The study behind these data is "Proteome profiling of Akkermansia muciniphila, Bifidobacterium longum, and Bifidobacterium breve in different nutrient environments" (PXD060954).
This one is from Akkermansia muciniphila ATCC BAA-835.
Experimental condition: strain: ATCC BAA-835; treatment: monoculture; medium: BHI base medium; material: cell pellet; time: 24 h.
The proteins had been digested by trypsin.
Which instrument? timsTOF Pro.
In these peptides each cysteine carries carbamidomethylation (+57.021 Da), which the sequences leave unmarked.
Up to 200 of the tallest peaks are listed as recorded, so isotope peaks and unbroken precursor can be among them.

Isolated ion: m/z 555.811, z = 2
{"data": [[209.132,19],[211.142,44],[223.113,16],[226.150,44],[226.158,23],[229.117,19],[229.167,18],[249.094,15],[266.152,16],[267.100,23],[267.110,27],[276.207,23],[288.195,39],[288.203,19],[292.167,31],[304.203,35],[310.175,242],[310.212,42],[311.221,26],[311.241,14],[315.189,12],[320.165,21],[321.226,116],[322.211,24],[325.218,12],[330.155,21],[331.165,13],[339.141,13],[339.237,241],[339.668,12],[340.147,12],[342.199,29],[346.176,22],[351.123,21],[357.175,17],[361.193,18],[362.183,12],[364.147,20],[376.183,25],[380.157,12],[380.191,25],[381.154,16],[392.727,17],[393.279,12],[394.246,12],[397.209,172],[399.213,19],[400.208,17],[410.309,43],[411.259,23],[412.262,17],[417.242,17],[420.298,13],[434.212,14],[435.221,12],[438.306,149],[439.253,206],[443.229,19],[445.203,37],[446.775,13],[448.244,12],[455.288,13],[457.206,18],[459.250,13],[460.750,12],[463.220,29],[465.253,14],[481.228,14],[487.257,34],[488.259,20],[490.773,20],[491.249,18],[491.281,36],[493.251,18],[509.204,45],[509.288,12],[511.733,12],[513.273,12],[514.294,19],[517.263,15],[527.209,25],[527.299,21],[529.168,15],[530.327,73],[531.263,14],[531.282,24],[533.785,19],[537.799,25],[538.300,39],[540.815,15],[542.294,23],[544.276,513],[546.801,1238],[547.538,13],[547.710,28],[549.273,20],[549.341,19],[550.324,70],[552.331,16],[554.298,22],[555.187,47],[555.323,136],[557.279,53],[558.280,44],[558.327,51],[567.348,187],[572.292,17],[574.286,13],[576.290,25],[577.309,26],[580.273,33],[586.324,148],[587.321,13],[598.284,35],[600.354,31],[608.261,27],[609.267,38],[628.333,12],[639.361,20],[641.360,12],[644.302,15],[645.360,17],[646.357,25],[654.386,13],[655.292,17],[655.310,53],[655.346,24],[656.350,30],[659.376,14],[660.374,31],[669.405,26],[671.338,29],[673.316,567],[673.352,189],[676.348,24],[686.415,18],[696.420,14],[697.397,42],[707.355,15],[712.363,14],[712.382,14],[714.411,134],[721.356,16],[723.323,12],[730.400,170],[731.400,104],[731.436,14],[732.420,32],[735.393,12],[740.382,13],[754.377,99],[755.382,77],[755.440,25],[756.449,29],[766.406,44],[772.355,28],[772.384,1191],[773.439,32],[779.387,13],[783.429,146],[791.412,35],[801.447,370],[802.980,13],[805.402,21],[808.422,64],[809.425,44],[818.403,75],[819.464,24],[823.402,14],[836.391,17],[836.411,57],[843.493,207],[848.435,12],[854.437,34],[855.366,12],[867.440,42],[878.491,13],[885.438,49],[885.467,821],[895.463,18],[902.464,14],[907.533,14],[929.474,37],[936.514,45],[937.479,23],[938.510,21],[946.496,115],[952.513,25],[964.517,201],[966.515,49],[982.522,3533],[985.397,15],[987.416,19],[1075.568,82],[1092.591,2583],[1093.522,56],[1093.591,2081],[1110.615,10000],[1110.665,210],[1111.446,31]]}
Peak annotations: y2+ = 310.175, y3+ = 397.209, y4+ = 544.276, y5+ = 673.316, y6+ = 772.384, y7+ = 885.467, y8+ = 982.522, b3+ = 339.237, b4+ = 438.306, b5+ = 567.348, b6+ = 714.411, b7+ = 801.447, b8+ = 964.517, y2-H2O+ = 292.167, y5-H2O+ = 655.310, y6-H2O+ = 754.377, b3-H2O+ = 321.226, b3-NH3+ = 322.211, b4-H2O+ = 420.298, b4-NH3++ = 211.142, b5-H2O+ = 549.341, b5-NH3+ = 550.324, b8-H2O+ = 946.496, a3+ = 311.241, a4+ = 410.309, a8+ = 936.514, parent-H2O++ = 546.801, parent+ = 1110.615, internal VE = 229.117, internal PIV = 310.212, internal IVE = 342.199, internal EFS = 364.147, internal VEF = 376.183, internal PIVE = 439.253, internal VEFS = 463.220, internal EFSY = 527.209, internal PIVEF = 586.324, internal PIVEFS = 673.352, y6-H2O+ 13C = 755.382
Suggested sequence: KPIVEFSYK
ID confidence: 99%
Modified residues: none | Molecular formula: C54H83N11O14 | Calculated monoisotopic mass: 1109.6121 Da | Bonds covered: 8 of 8 | Precursor neutral mass: 1109.607 Da | Stretches of unproven order: none